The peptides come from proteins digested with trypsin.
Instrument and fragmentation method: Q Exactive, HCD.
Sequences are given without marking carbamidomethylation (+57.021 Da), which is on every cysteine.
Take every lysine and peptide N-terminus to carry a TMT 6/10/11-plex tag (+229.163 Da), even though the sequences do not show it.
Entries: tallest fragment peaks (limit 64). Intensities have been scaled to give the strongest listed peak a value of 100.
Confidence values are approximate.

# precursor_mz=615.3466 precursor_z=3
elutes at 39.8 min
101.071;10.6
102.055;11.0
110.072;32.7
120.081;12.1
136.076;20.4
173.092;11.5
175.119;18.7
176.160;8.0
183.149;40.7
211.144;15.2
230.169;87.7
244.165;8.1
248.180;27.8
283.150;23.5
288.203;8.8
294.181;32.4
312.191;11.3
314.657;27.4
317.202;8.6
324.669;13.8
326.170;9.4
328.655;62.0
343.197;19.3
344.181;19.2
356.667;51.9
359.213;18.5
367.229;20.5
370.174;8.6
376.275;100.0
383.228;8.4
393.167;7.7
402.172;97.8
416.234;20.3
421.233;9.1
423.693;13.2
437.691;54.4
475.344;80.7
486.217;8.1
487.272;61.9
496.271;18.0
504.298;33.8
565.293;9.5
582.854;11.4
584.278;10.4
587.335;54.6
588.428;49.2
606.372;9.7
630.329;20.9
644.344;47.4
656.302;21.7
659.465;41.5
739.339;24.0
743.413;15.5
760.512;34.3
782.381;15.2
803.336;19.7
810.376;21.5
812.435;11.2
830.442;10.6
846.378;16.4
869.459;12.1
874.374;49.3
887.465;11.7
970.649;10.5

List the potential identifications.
{"HECM[+15.9949]APLTALVK": "near certain, 99%"}

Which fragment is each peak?
102.055 -> immonium E; 110.072 -> immonium H; 173.092 -> internal TA; 183.149 -> internal PL-CO; 211.144 -> internal PL; 230.169 -> whole tag; 294.181 -> internal PLT-H2O; 312.191 -> internal PLT; 328.655 -> b3++; 367.229 -> b1; 376.275 -> y1; 383.228 -> internal APLT; 393.167 -> b4-H2O++; 402.172 -> b4++; 437.691 -> b5++; 475.344 -> y2; 486.217 -> b6++; 496.271 -> b2; 584.278 -> b8-H2O++; 588.428 -> y3; 656.302 -> b3; 659.465 -> y4; 739.339 -> b4-CH4SO; 760.512 -> y5; 803.336 -> b4; 810.376 -> b5-CH4SO; 846.378 -> a5; 874.374 -> b5; 970.649 -> y7

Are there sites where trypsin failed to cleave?
No, none.

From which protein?
DNA-dependent protein kinase catalytic subunit (PRKDC, P78527), residues 2091 to 2102.